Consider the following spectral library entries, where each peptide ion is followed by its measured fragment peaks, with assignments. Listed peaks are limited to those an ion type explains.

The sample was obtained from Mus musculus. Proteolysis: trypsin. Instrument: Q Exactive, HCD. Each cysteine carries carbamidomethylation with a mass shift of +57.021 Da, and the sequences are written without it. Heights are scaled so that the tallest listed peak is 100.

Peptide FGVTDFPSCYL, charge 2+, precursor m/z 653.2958
132.10; 9 y1
133.04; 9 immonium C(cam)
136.08; 100 immonium Y
201.12; 6 internal VT
205.10; 9 b2
248.07; 7 internal SC
258.14; 4 internal GVT
295.17; 18 y2
327.11; 14 internal PSC-H2O
345.12; 9 internal PSC
405.21; 4 b4
502.23; 8 b5-H2O
508.19; 4 internal PSCY
520.24; 11 b5
639.29; 16 y5
649.30; 6 b6-H2O
667.31; 9 b6
Conf.: 0.99

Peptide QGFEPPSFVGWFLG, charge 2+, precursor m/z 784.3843
157.10; 5 internal VG
159.09; 100 immonium W
168.08; 6 b2-H2O
189.12; 25 y2
216.11; 9 internal GW-CO
233.16; 25 internal FL-CO
244.11; 28 internal GW
261.16; 13 internal FL
277.12; 10 internal FE
282.15; 5 internal PPS
333.16; 10 b3
336.19; 7 y3
391.18; 11 internal GWF
429.21; 8 internal PPSF
462.20; 10 b4
504.26; 5 y4-H2O
528.28; 15 internal PPSFV
585.30; 10 internal PPSFVG
890.41; 18 b8
989.48; 14 b9
1046.49; 32 b10
1106.57; 7 y10
1107.58; 8 y10 isotope
1232.57; 15 b11
1379.66; 8 b12
Conf.: 0.98

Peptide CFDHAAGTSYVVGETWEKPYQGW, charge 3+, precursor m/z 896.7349
136.08; 100 immonium Y
159.09; 55 immonium W
187.07; 12 internal GE
205.10; 52 y1
223.11; 44 internal SY-CO
233.13; 16 internal PY-CO
244.11; 14 y2-H2O
251.10; 43 internal SY
260.14; 13 internal TW-CO
261.12; 19 internal PY
262.12; 67 y2
286.14; 12 internal VGE
288.13; 12 internal TW
316.13; 13 internal WE
372.17; 20 y3-H2O
380.14; 50 b7++
389.18; 42 internal PYQ
390.18; 21 y3
417.18; 12 internal ETW
446.20; 15 internal PYQG
465.18; 15 b9-H2O++
517.28; 11 internal KPYQ
546.71; 19 b10-H2O++
555.72; 12 b10++
560.19; 14 b4
603.24; 21 a5
631.23; 32 b5
633.27; 13 y5-NH3
650.29; 82 y5
702.26; 32 b6
759.29; 15 b7
778.39; 68 y6
842.32; 15 b8-H2O
860.33; 23 b8
889.42; 17 y7-H2O
890.41; 11 y7-NH3
907.43; 39 y7
929.35; 53 b9-H2O
947.37; 42 b9
1082.43; 11 a10
1092.42; 49 b10-H2O
1110.43; 67 b10
1194.56; 22 y9
1209.50; 83 b11
1308.57; 32 b12
1380.62; 29 y11
1479.68; 13 y12
1494.63; 13 b14
Conf.: 0.99